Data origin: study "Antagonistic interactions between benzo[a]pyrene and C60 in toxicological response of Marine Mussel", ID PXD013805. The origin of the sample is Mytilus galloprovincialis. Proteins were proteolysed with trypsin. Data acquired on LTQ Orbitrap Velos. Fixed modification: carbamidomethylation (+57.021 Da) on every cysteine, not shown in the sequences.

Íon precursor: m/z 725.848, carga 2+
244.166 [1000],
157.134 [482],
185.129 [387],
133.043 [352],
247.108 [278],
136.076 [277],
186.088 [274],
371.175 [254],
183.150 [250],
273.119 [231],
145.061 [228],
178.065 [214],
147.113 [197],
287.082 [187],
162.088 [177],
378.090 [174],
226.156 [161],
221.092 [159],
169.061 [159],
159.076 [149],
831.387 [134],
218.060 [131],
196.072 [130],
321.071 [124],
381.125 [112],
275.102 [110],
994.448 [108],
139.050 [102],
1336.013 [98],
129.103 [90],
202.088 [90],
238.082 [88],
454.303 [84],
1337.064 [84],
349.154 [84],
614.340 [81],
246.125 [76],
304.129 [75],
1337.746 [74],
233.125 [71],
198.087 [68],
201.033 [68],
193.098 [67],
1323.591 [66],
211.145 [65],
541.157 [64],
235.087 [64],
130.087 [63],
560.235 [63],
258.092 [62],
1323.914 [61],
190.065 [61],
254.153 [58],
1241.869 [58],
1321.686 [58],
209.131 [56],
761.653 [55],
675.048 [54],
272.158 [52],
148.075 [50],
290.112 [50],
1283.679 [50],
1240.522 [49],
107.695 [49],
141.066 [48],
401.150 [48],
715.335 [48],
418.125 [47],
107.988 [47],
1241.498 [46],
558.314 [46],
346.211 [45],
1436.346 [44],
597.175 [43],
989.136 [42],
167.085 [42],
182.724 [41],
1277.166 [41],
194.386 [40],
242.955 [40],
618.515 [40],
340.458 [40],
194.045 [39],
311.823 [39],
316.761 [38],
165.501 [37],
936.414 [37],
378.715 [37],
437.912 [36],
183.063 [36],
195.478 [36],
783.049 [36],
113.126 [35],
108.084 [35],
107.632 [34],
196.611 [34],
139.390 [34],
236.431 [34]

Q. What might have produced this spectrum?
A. LASGQYGCCPIPK
ID confidence: secure, 99%

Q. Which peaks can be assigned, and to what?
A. y2 = 244.17, a2 = 157.13, b2 = 185.13, imm. C(cam) = 133.04, imm. Y = 136.08, internal CPI = 371.18, internal SGQ = 273.12, y1 = 147.11, internal GCC = 378.09, y2-18 = 226.16, y7 = 831.39, internal YGC = 381.13, y8 = 994.45, y1-18 = 129.10, y4 = 454.30, internal GQY = 349.15, y5 = 614.34, internal YGCC = 541.16, y1-17 = 130.09, b3-18 = 254.15, b3 = 272.16, internal CCP = 418.13

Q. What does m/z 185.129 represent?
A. Assignment for m/z 185.129: b2, i.e. the first 2 residues (LA), charge 1+.

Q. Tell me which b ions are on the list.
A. b2 and b3.

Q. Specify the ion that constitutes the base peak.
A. The identity of the m/z 244.166 peak is y2: the last 2 residues (PK), charge 1+.

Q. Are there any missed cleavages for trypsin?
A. None were missed.